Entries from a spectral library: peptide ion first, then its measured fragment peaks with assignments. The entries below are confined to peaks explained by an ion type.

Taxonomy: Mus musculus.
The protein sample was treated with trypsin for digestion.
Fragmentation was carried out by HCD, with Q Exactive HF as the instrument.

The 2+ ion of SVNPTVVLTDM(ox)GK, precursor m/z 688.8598
    129.103 393 y(1)-H2O
    130.087 156 y(1)-NH3
    147.113 197 y(1)
    159.113 999 a(2)
    171.113 127 internal-PT-CO
    181.097 148 internal-PT-H2O
    187.108 376 b(2)
    197.128 121 internal-LT-H2O
    199.108 167 internal-PT
    201.124 125 internal-TV
    212.103 130 internal-NP
    215.139 140 internal-LT
    280.166 139 internal-PTV-H2O
    287.172 167 y(3)-CH4SO
    298.177 136 internal-PTV
    301.151 95 b(3)
    351.170 195 y(3)
    397.246 116 internal-PTVV
    466.197 115 y(4)
    503.247 164 y(5)-CH4SO
    567.245 341 y(5)
    616.331 232 y(6)-CH4SO
    680.331 294 y(6)
    715.399 283 y(7)-CH4SO
    779.398 365 y(7)
    814.470 143 y(8)-CH4SO
    878.466 168 y(8)
    1012.569 203 y(10)-CH4SO
    1076.571 120 y(10)
Estimated confidence: firm

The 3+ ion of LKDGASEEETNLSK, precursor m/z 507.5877
    129.103 999 y(1)-H2O
    130.087 270 y(1)-NH3
    147.113 338 y(1)
    216.098 273 internal-GAS
    234.145 366 y(2)
    244.093 111 internal-DGA
    347.229 129 y(3)
    461.273 123 y(4)
    562.321 302 y(5)
    673.353 111 y(6)-H2O
    691.363 176 y(6)
    802.396 111 y(7)-H2O
    820.406 194 y(7)
Estimated confidence: firm

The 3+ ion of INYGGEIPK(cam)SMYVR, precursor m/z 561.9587
    115.051 77 internal-GG
    136.076 282 imm Y
    175.119 158 y(1)
    187.072 132 internal-GE
    200.140 48 a(2)
    211.108 103 b(2)-NH3
    221.092 67 internal-YG
    228.135 159 b(2)
    244.093 193 internal-GGE
    250.119 153 internal-NY-CO
    278.114 145 internal-NY
    283.177 83 internal-PK(cam)
    407.157 127 internal-YGGE
    437.251 39 y(3)
    469.251 121 y(7)²⁺
    568.292 40 y(4)
    655.324 226 y(5)
    840.442 95 y(6)
    920.470 47 y(7)-NH3
    937.494 999 y(7)
    1050.580 93 y(8)
    1293.664 76 y(11)
    1294.667 86 y(11) 13C
Estimated confidence: good